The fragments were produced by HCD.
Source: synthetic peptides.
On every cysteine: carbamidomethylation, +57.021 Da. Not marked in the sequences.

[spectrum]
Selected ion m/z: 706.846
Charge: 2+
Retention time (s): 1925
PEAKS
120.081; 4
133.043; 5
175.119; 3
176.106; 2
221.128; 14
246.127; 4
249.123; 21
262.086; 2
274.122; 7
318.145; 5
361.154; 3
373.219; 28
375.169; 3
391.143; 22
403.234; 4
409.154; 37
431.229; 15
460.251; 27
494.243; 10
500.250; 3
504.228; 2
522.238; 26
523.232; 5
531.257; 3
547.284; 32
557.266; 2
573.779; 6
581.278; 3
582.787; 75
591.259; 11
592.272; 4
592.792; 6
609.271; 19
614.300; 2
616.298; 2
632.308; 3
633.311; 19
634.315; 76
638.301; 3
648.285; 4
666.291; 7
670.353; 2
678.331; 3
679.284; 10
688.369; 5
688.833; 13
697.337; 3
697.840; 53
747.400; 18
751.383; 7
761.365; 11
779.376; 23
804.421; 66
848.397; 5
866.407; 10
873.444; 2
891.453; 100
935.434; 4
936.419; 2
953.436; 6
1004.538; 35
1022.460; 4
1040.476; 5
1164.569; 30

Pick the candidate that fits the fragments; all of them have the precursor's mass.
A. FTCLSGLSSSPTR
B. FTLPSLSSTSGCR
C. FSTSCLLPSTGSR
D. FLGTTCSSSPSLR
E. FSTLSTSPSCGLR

The answer is A, FTCLSGLSSSPTR.

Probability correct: 99%
Annotation: immonium F at 120.081, immonium C(cam) at 133.043, y1 at 175.119, a2 at 221.128, internal-CL-CO at 246.127, b2 at 249.123, internal-TC at 262.086, internal-CL at 274.122, internal-CLS at 361.154, y3 at 373.219, internal-TCL at 375.169, b3-H2O at 391.143, b3 at 409.154, y4 at 460.251, a4 at 494.243, b4-H2O at 504.228, b4 at 522.238, y5 at 547.284, y11-H2O++ at 573.779, a5 at 581.278, y11++ at 582.787, b5-H2O at 591.259, b5 at 609.271, y12++ at 633.311, y6 at 634.315, a6 at 638.301, b6-H2O at 648.285, b6 at 666.291, prec-H2O++ at 697.840, y7 at 747.400, a7 at 751.383, b7-H2O at 761.365, b7 at 779.376, y8 at 804.421, b8-H2O at 848.397, b8 at 866.407, y9-H2O at 873.444, y9 at 891.453, b9-H2O at 935.434, b9 at 953.436, y10 at 1004.538, b10-H2O at 1022.460, b10 at 1040.476, y11 at 1164.569